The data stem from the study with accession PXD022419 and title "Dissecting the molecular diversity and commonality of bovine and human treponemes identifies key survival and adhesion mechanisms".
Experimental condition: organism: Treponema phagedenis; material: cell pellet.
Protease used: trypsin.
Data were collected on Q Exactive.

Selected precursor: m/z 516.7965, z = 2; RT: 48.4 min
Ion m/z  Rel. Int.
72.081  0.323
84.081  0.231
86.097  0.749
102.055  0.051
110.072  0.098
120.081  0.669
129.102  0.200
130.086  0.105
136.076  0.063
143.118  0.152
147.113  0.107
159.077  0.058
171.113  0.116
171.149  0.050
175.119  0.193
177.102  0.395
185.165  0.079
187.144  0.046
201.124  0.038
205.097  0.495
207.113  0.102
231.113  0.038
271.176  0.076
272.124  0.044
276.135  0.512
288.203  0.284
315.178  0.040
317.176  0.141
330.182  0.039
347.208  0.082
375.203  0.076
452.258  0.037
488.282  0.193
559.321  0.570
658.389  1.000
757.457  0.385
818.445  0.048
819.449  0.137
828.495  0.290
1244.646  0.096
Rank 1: GFAVVAAEIR 0.99
Mods: none
Chemical formula: C47H77N13O13
Error: +2.0 ppm
Share of listed intensity explained: 79%
Bonds covered: 7 of 9
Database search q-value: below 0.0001
Protein: HAMP domain protein (FUT82_10815, A0A0B7GWJ1)
Residues: 539-548
Precursor neutral mass: 1031.578 Da
Explained peaks: {"175.119": "y1", "288.203": "y2", "488.282": "y4", "559.321": "y5", "658.389": "y6", "757.457": "y7", "828.495": "y8", "205.097": "b2", "276.135": "b3", "375.203": "b4", "271.176": "y2-NH3", "177.102": "a2", "347.208": "a4", "143.118": "internal AV-CO", "171.113": "internal AV", "272.124": "internal AAE", "72.081": "imm(V)", "86.097": "imm(L/I)", "102.055": "imm(E)", "120.081": "imm(F)"}